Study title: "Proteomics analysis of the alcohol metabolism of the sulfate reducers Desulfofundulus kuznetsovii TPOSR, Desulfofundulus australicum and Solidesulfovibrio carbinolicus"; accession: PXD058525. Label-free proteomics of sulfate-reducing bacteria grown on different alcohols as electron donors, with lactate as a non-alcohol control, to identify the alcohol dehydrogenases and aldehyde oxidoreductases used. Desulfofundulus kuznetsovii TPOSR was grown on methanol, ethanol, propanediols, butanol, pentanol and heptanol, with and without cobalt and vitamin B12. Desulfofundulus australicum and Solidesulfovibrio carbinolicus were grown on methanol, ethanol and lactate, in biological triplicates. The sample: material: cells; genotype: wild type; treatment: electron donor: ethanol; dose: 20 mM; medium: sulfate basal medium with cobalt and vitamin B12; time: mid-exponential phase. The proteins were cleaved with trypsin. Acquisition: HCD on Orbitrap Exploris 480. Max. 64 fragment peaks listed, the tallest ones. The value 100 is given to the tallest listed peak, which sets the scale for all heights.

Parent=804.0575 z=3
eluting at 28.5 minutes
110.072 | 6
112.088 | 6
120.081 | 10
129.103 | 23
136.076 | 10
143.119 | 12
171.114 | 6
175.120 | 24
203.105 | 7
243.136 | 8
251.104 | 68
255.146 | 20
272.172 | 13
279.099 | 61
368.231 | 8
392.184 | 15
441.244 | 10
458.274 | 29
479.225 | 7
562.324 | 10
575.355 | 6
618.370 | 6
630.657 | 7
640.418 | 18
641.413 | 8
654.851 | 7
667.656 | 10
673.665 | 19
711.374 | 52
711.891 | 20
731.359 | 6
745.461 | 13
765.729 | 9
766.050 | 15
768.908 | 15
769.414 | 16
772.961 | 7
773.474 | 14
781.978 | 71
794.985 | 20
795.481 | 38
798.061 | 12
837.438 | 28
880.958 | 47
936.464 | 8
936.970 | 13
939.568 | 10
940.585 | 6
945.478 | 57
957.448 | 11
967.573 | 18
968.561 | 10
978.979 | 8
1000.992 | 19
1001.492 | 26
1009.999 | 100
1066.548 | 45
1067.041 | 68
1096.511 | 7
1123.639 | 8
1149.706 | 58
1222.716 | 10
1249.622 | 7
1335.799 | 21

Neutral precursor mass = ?
With 1.00728 as the proton mass, (m/z − 1.00728) × 3 = 2409.151 Da.

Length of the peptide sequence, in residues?
It has 19 residues.

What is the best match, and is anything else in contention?
DYIEESHDIYERDKSLLER - 99%

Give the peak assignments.
- 1009.999: y16(2+)
- 1067.041: y17(2+) 13C
- 251.104: a2
- 279.099: b2
- 945.478: y15(2+)
- 880.958: y14(2+)
- 1066.548: y17(2+)
- 837.438: y13(2+)
- 1001.492: y16-NH3(2+)
- 175.120: y1
- 673.665: y16(3+)
- 1000.992: y16-H2O(2+)
- 769.414: y12(2+) 13C
- 392.184: b3
- 768.908: y12(2+)
- 936.970: y15-NH3(2+)
- 745.461: y6
- 798.061: parent-H2O(3+)
- 136.076: immonium Y
- 936.464: y15-H2O(2+)
- 243.136: int IE
- 654.851: y10(2+)
- 110.072: immonium H
- 112.088: immonium R-NH3